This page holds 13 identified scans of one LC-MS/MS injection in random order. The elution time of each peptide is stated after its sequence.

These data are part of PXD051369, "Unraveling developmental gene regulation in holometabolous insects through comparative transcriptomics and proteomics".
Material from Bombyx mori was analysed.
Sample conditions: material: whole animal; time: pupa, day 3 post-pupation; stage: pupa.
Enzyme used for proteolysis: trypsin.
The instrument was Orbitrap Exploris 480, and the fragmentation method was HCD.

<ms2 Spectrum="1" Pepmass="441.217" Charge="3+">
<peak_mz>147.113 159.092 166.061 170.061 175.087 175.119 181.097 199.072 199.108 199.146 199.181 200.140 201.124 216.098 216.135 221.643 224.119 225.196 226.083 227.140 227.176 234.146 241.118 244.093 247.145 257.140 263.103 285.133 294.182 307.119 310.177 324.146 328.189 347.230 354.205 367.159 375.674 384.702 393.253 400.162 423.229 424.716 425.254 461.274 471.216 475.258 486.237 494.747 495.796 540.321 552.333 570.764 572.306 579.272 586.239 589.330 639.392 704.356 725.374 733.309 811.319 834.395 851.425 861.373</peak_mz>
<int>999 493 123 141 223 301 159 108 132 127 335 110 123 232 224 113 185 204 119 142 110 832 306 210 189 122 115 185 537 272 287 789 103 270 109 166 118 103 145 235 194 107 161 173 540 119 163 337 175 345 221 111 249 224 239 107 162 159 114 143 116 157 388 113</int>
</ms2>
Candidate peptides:
- FWHFDQNLSK (99%)
Fragment ions:
147.113,y1
234.146,y2
347.230,y3
461.274,y4
589.330,y5
704.356,y6
851.425,y7
494.747,y8++
471.216,b3
733.309,b5
367.159,b5++
861.373,b6
216.135,y2-H2O
572.306,y5-NH3
834.395,y7-NH3
486.237,y8-NH3++
400.162,int HFD
586.239,int WHFD
159.092,Imm-W
Recorded at 72.3 min

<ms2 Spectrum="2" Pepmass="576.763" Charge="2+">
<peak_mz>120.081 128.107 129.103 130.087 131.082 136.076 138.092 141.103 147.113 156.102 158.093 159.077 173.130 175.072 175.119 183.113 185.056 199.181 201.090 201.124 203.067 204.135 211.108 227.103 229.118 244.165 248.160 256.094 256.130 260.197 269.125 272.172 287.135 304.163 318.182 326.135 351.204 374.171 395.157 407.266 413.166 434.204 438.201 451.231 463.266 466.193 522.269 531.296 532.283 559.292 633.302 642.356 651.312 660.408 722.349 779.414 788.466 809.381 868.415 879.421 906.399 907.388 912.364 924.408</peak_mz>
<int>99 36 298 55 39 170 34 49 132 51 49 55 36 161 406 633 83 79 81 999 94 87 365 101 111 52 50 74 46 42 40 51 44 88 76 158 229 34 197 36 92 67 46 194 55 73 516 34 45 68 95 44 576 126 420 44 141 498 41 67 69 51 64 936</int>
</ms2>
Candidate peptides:
- EVDSAEAFER (99%)
Fragment ions:
175.119,y1
304.163,y2
451.231,y3
522.269,y4
651.312,y5
722.349,y6
809.381,y7
924.408,y8
229.118,b2
158.093,y1-NH3
287.135,y2-NH3
434.204,y3-NH3
633.302,y5-H2O
906.399,y8-H2O
907.388,y8-NH3
211.108,b2-H2O
326.135,b3-H2O
413.166,b4-H2O
201.124,a2
131.082,int SA-CO
159.077,int SA
175.072,int DS-CO
185.056,int DS-H2O
201.090,int AE
203.067,int DS
120.081,Imm-F
Recorded at 46.4 min

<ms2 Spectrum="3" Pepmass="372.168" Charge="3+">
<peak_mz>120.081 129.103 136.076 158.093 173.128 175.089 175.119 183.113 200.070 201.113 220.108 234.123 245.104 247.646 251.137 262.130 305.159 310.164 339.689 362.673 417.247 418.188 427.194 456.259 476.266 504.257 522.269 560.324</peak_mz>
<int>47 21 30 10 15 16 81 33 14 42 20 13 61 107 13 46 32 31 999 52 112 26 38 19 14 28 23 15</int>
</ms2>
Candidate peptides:
- NFEDDYRR (99%)
Fragment ions:
175.119,y1
247.646,y3++
305.159,y4++
362.673,y5++
427.194,y6++
158.093,y1-NH3
418.188,y6-H2O++
234.123,a2
120.081,Imm-F
136.076,Imm-Y
Recorded at 34.6 min

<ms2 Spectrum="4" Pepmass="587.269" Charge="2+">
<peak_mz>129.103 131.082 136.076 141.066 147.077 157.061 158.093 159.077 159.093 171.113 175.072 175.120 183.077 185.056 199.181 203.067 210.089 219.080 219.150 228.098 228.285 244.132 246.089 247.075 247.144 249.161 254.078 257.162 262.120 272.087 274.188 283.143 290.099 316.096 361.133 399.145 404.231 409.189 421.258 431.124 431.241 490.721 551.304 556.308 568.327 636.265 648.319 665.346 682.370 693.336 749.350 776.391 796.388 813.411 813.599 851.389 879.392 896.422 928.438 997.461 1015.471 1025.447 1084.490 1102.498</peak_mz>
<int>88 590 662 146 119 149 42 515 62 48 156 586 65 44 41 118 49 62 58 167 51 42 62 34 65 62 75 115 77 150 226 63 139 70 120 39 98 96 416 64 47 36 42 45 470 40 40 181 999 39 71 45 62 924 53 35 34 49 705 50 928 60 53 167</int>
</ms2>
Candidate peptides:
- ASSDMNFFVR (90%)
Fragment ions:
175.120,y1
274.188,y2
421.258,y3
568.327,y4
682.370,y5
813.411,y6
928.438,y7
1015.471,y8
1102.498,y9
159.077,b2
361.133,b4
158.093,y1-NH3
257.162,y2-NH3
404.231,y3-NH3
551.304,y4-NH3
665.346,y5-NH3
796.388,y6-NH3
997.461,y8-H2O
1084.490,y9-H2O
141.066,b2-H2O
228.098,b3-H2O
131.082,a2
147.077,int SS-CO
157.061,int SS-H2O
175.072,int SS
185.056,int SD-H2O
203.067,int SD
219.080,int DM-CO
219.150,int FV-CO
247.075,int DM
247.144,int FV
262.120,int NF
272.087,int SSD-H2O
290.099,int SSD
409.189,int NFF
Recorded at 79.0 min

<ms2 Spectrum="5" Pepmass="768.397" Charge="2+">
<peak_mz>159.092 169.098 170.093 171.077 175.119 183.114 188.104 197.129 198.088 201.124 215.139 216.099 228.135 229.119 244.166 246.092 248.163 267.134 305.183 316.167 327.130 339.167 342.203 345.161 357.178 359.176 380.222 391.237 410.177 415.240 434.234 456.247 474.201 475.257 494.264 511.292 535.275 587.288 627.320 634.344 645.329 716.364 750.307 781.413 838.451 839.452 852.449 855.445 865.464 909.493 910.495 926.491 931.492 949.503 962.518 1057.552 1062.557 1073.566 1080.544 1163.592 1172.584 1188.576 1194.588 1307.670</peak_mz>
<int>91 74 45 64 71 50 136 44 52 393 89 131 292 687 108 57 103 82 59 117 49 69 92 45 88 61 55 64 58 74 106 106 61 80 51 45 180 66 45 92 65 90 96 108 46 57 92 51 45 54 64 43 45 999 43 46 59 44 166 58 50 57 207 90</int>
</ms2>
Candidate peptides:
- VEINMPAFVTEASK (99%)
Fragment ions:
305.183,y3
535.275,y5
634.344,y6
781.413,y7
852.449,y8
949.503,y9
475.257,y9++
1080.544,y10
1194.588,y11
1307.670,y12
229.119,b2
342.203,b3
456.247,b4
587.288,b5
931.492,y9-H2O
645.329,y12-H2O++
201.124,a2
169.098,int PA
228.135,int IN
246.092,int NM
316.167,int PAF
339.167,int EIN-H2O
357.178,int EIN
359.176,int INM
Recorded at 97.5 min

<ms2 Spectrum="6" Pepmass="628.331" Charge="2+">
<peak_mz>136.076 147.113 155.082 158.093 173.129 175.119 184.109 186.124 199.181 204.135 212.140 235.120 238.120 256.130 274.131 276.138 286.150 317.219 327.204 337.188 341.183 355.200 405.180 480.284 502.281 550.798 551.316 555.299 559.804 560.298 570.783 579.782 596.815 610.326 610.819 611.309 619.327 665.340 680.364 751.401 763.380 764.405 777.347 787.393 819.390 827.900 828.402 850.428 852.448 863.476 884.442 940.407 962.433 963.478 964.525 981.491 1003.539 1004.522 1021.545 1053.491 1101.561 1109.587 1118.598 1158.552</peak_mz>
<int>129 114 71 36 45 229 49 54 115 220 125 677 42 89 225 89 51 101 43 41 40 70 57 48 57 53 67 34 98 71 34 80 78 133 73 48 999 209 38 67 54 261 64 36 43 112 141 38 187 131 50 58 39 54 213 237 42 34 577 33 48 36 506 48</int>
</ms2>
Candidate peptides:
- HPGTVVYNVNR (99%)
Fragment ions:
175.119,y1
665.340,y5
764.405,y6
863.476,y7
964.525,y8
1021.545,y9
1118.598,y10
559.804,y10++
235.120,b2
158.093,y1-NH3
1003.539,y9-H2O
1004.522,y9-NH3
550.798,y10-H2O++
274.131,b3-H2O
850.428,b8-H2O
619.327,precursor-H2O++
155.082,int PG
238.120,int PGT-H2O
256.130,int PGT
355.200,int PGTV
136.076,Imm-Y
Recorded at 37.5 min

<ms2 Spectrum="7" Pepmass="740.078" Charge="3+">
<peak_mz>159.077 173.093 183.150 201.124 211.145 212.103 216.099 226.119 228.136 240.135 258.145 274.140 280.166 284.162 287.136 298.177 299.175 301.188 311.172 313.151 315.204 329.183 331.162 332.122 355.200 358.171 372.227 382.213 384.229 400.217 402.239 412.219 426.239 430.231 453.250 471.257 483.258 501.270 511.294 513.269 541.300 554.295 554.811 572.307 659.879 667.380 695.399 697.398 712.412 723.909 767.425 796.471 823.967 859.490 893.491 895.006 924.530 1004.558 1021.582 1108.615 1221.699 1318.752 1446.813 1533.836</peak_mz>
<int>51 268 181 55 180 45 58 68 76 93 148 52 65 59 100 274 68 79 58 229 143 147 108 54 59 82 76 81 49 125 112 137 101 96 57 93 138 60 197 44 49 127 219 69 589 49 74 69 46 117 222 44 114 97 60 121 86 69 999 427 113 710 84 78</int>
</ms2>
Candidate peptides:
- TATGVAALSGAPLSPGAVRPEPAK (99%)
Fragment ions:
315.204,y3
541.300,y5
697.398,y6
796.471,y7
924.530,y9
1021.582,y10
511.294,y10++
1108.615,y11
554.811,y11++
1221.699,y12
1318.752,y13
659.879,y13++
695.399,y14++
1446.813,y15
723.909,y15++
1533.836,y16
767.425,y16++
823.967,y17++
859.490,y18++
895.006,y19++
173.093,b2
274.140,b3
331.162,b4
430.231,b5
501.270,b6
572.307,b7
201.124,y2-NH3
298.177,y3-NH3
426.239,y4-H2O
1004.558,y10-NH3
313.151,b4-H2O
412.219,b5-H2O
483.258,b6-H2O
554.295,b7-H2O
667.380,b8-H2O
402.239,a5
159.077,int TG
183.150,int PL-CO
211.145,int PL
216.099,int SGA
226.119,int GAP
228.136,int GVA
240.135,int TGV-H2O
258.145,int TGV
329.183,int ATGV
355.200,int LSPG
Recorded at 77.1 min

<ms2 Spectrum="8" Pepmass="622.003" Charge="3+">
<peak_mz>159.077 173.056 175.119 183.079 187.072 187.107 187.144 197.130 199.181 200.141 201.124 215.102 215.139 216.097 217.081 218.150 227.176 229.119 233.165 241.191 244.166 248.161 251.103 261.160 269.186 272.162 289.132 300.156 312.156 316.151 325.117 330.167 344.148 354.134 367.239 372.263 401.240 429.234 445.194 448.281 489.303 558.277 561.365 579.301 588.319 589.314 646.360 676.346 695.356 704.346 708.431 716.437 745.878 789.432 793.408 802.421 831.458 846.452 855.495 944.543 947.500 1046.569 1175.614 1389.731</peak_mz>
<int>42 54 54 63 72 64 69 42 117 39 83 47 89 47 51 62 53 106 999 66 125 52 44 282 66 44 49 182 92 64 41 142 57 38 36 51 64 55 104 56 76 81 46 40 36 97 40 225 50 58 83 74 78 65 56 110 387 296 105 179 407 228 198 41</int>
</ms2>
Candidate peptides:
- FILTDVEVTGLSGC[+57.0215]KPK (99%)
Fragment ions:
244.166,y2
372.263,y3
589.314,y5
676.346,y6
789.432,y7
846.452,y8
947.500,y9
1046.569,y10
1175.614,y11
695.356,y13++
745.878,y14++
802.421,y15++
261.160,b2
330.167,y6-NH3++
579.301,y11-H2O++
233.165,a2
159.077,int TG
187.107,int DV-CO
187.144,int LT-CO
197.130,int LT-H2O
199.181,int IL-CO
201.124,int VT
215.102,int DV
215.139,int LT
217.081,int TD
227.176,int IL
229.119,int VE
272.162,int TGL
289.132,int C[+57.0215]K
316.151,int TDV
344.148,int DVE
429.234,int LTDV
445.194,int TDVE
Recorded at 91.1 min

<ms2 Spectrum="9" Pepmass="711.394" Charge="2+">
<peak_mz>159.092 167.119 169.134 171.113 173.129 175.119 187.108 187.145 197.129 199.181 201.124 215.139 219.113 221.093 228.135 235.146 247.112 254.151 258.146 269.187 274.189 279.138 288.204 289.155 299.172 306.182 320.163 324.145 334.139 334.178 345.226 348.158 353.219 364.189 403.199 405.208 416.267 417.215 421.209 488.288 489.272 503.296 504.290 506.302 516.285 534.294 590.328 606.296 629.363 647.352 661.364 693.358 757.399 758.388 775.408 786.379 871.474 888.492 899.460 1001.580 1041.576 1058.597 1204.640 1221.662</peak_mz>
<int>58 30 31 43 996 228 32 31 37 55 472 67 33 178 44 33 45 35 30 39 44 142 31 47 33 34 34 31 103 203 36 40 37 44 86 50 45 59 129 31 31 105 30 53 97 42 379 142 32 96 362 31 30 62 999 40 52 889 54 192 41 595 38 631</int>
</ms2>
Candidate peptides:
- TVYGLLNASSAAVR (99%)
Fragment ions:
175.119,y1
274.189,y2
345.226,y3
416.267,y4
503.296,y5
590.328,y6
661.364,y7
775.408,y8
888.492,y9
1001.580,y10
1058.597,y11
1221.662,y12
201.124,b2
364.189,b3
421.209,b4
534.294,b5
757.399,y8-H2O
758.388,y8-NH3
871.474,y9-NH3
1041.576,y11-NH3
1204.640,y12-NH3
403.199,b4-H2O
516.285,b5-H2O
629.363,b6-H2O
173.129,a2
506.302,a5
171.113,int GL
221.093,int YG
228.135,int LN
299.172,int LNA
320.163,int VYG
334.178,int YGL
Recorded at 82.1 min

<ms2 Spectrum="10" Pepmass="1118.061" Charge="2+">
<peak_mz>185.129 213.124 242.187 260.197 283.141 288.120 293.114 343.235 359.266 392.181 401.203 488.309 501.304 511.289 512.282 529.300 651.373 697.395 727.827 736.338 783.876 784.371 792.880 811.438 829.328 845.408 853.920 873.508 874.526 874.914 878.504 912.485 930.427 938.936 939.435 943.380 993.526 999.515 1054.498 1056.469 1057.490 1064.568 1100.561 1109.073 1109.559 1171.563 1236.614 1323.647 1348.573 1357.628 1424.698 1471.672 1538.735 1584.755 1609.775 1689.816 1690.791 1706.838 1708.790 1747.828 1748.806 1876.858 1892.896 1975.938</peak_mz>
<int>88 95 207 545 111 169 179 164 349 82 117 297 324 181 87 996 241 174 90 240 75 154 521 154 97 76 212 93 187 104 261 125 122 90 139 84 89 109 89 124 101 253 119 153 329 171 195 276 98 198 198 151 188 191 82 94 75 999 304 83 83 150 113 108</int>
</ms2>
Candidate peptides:
- KLTGEPANTSGDADNLYEVLK (99%)
Fragment ions:
260.197,y2
359.266,y3
488.309,y4
651.373,y5
878.504,y7
993.526,y8
1064.568,y9
1236.614,y11
1323.647,y12
1424.698,y13
1538.735,y14
1609.775,y15
1706.838,y16
853.920,y16++
1892.896,y18
242.187,b2
343.235,b3
529.300,b5
697.395,b7
811.438,b8
912.485,b9
999.515,b10
1171.563,b12
1357.628,b14
1471.672,b15
736.338,b15++
1584.755,b16
792.880,b16++
1747.828,b17
1876.858,b18
938.936,b18++
1975.938,b19
1689.816,y16-NH3
845.408,y16-NH3++
511.289,b5-H2O
727.827,b15-NH3++
783.876,b16-H2O++
784.371,b16-NH3++
930.427,b18-NH3++
501.304,a5
1109.559,precursor-NH3++
283.141,int PAN
288.120,int TGE
293.114,int YE
392.181,int YEV
401.203,int LTGE
939.435,b18++ iso1
Recorded at 78.6 min

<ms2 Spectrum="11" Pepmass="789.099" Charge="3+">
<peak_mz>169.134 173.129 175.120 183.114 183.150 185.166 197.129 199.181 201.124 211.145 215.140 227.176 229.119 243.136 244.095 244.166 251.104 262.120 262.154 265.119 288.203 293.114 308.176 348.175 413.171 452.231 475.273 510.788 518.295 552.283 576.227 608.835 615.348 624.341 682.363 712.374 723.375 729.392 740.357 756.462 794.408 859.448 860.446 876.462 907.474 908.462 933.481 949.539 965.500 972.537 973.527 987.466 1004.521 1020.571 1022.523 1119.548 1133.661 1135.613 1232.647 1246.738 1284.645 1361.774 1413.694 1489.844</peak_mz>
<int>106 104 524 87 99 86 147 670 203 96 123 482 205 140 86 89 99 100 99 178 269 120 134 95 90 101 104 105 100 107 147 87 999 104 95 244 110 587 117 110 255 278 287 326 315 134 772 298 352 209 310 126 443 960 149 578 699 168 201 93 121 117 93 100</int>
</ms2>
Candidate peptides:
- LLLELTHEAIIDAGFNPTELR (99%)
Fragment ions:
175.120,y1
288.203,y2
518.295,y4
615.348,y5
308.176,y5++
729.392,y6
876.462,y7
933.481,y8
1004.521,y9
1119.548,y10
227.176,b2
949.539,b8
475.273,b8++
1020.571,b9
510.788,b9++
1133.661,b10
1246.738,b11
1361.774,b12
1489.844,b14
199.181,a2
197.129,int LT-H2O
201.124,int ID-CO
215.140,int LT
229.119,int ID
243.136,int LE
244.095,int DAG
262.120,int FN
Recorded at 111.9 min

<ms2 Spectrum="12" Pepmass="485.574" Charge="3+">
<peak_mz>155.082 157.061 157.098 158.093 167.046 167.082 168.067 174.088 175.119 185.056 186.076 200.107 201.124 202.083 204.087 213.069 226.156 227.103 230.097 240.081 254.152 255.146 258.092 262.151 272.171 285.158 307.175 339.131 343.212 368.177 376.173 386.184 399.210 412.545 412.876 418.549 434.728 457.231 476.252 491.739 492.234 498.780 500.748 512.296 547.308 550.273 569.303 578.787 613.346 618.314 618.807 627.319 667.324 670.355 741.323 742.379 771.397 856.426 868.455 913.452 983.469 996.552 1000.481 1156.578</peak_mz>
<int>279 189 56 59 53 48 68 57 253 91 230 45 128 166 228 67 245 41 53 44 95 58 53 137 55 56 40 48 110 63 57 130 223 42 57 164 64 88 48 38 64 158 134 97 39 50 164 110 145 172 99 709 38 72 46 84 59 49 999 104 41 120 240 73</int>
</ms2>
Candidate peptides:
- SNPGVSGNETLHSR (99%)
Fragment ions:
175.119,y1
262.151,y2
399.210,y3
200.107,y3++
512.296,y4
613.346,y5
307.175,y5++
742.379,y6
856.426,y7
913.452,y8
457.231,y8++
1000.481,y9
500.748,y9++
550.273,y10++
1156.578,y11
578.787,y11++
627.319,y12++
418.549,y12+++
202.083,b2
158.093,y1-NH3
983.469,y9-NH3
491.739,y9-H2O++
492.234,y9-NH3++
618.314,y12-H2O++
618.807,y12-NH3++
185.056,b2-NH3
339.131,b4-NH3
174.088,a2
155.082,int PG
157.098,int GV
254.152,int PGV
Recorded at 29.7 min

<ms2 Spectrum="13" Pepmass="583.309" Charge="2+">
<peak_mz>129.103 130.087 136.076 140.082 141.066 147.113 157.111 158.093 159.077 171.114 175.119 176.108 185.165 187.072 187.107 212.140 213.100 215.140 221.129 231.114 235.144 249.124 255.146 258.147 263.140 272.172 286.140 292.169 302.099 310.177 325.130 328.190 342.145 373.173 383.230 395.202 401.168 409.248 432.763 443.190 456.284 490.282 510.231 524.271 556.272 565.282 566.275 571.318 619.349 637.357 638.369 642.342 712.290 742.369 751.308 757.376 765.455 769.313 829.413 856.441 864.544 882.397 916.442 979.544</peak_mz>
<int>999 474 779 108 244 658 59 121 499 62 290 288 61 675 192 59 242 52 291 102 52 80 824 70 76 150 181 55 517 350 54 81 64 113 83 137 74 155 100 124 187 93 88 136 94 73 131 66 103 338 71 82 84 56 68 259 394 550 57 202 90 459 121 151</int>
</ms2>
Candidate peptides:
- GEDVKLDVYK (99%)
Fragment ions:
147.113,y1
310.177,y2
409.248,y3
524.271,y4
637.357,y5
765.455,y6
383.230,y6++
432.763,y7++
979.544,y8
490.282,y8++
187.072,b2
302.099,b3
401.168,b4
642.342,b6
757.376,b7
856.441,b8
129.103,y1-H2O
130.087,y1-NH3
292.169,y2-H2O
619.349,y5-H2O
159.077,a2
373.173,a4
235.144,int VY-CO
263.140,int VY
328.190,int LDV
456.284,int DVKL
136.076,Imm-Y
Likely co-fragmented peptide: DAVLGSDDYGR, 2+, precursor 584.27. Ions: y1 175.119, b3 286.140, y3 395.202, y4 510.231, y6 712.290, y7 769.313, y8 882.397
Recorded at 49.6 min